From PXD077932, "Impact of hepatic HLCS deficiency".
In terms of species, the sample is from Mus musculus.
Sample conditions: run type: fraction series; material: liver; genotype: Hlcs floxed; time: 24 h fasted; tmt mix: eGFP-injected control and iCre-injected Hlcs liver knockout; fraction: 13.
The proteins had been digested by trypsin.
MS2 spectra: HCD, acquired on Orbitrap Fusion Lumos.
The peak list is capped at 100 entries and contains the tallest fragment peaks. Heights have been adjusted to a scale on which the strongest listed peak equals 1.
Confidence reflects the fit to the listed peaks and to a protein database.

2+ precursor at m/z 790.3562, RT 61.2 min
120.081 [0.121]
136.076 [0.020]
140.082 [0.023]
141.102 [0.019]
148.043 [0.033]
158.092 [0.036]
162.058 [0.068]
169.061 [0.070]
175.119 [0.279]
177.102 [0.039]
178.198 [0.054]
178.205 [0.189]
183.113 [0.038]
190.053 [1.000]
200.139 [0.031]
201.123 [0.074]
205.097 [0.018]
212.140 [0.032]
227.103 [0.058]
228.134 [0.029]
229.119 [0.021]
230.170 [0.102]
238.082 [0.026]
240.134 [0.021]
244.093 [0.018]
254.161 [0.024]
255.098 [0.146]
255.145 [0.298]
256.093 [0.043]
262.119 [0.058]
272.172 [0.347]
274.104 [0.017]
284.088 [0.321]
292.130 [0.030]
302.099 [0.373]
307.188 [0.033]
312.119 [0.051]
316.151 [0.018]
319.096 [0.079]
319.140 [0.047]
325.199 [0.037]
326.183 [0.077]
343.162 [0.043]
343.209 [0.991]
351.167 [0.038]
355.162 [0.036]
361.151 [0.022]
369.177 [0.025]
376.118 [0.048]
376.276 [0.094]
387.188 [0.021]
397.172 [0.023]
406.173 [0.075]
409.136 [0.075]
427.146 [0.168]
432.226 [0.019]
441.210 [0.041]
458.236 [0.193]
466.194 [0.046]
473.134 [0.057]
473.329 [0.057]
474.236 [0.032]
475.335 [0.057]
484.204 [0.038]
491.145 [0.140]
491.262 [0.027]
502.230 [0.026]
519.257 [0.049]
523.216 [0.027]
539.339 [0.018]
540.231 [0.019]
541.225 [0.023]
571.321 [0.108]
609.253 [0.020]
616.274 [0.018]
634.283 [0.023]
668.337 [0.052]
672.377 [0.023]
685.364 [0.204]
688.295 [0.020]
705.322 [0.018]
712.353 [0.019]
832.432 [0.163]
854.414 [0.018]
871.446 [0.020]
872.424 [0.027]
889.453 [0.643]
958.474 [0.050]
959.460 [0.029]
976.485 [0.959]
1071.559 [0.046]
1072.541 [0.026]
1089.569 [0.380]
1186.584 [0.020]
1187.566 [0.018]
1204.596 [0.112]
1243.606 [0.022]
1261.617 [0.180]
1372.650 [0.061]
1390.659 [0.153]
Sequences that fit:
#1 [Acetyl]-M[Oxidation]EGDLSGFNIDAPR | very high
Modifications: acetylation on the N-terminus and oxidation on M1
Elemental formula: C66H102N18O25S
Calculated mass: 1578.6984 Da
Precursor mass error: -0.4 ppm
Matched intensity: 84%
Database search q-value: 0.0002
Residues the ladder does not order: none
Ions assigned: 120.081 is imm(F); 158.092 is y_1-NH3; 162.058 is a_1; 175.119 is y_1; 177.102 is int GF-CO; 183.113 is int LS-H2O; 190.053 is b_1; 200.139 is int NI-CO; 201.123 is int LS; 205.097 is int GF; 228.134 is int NI; 229.119 is int DL; 254.161 is y_2-H2O; 255.098 is b_2-CH4SO; 255.145 is y_2-NH3; 262.119 is int FN; 272.172 is y_2; 284.088 is int EGD-H2O; 292.130 is int SGF; 302.099 is int EGD; 312.119 is b_3-CH4SO; 316.151 is int DLS; 319.096 is b_2; 319.140 is int GFN; 325.199 is y_3-H2O; 326.183 is y_3-NH3; 343.162 is int NID; 343.209 is y_3; 376.118 is b_3; 406.173 is int SGFN; 427.146 is b_4-CH4SO; 432.226 is int GFNI; 441.210 is y_4-NH3; 458.236 is y_4; 473.134 is b_4-H2O; 491.145 is b_4; 540.231 is b_5-CH4SO; 571.321 is y_5; 668.337 is y_6-NH3; 685.364 is y_6; 832.432 is y_7; 871.446 is y_8-H2O; 872.424 is y_8-NH3; 889.453 is y_8; 958.474 is y_9-H2O; 959.460 is y_9-NH3; 976.485 is y_9; 1071.559 is y_10-H2O; 1072.541 is y_10-NH3; 1089.569 is y_10; 1186.584 is y_11-H2O; 1187.566 is y_11-NH3; 1204.596 is y_11; 1243.606 is y_12-H2O; 1261.617 is y_12; 1372.650 is y_13-H2O; 1390.659 is y_13